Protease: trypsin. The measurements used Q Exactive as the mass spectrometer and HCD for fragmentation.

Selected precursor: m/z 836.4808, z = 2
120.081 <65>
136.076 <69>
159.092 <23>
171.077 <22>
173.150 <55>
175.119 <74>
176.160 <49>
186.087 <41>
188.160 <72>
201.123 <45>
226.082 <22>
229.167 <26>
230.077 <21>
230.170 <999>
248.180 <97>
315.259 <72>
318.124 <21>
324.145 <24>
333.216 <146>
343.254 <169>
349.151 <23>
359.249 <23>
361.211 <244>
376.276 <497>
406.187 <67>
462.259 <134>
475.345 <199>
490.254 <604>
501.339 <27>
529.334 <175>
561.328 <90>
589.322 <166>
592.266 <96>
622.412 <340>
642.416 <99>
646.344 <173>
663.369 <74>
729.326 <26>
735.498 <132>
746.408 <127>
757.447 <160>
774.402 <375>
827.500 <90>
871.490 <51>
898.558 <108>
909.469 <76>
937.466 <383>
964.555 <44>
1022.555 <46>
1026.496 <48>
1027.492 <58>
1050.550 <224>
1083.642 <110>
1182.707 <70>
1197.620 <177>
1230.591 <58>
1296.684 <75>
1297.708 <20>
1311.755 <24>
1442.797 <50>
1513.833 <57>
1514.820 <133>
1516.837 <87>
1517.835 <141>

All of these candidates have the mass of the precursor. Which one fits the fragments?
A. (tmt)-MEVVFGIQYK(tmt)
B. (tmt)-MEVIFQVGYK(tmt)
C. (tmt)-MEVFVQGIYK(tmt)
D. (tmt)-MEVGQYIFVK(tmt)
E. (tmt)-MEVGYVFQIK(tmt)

Selected: D, (tmt)-MEVGQYIFVK(tmt).

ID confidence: 99%
Explained peaks: 376.276 [y1], 475.345 [y2], 622.412 [y3], 735.498 [y4], 898.558 [y5], 1083.642 [y7], 1182.707 [y8], 1311.755 [y9], 361.211 [b1], 490.254 [b2], 589.322 [b3], 646.344 [b4], 774.402 [b5], 937.466 [b6], 1050.550 [b7], 1197.620 [b8], 1296.684 [b9], 359.249 [y1-NH3], 333.216 [a1], 462.259 [a2], 561.328 [a3], 746.408 [a5], 909.469 [a6], 1022.555 [a7], 186.087 [internal GQ], 349.151 [internal GQY], 120.081 [Imm-F], 136.076 [Imm-Y], 230.170 [tag ion]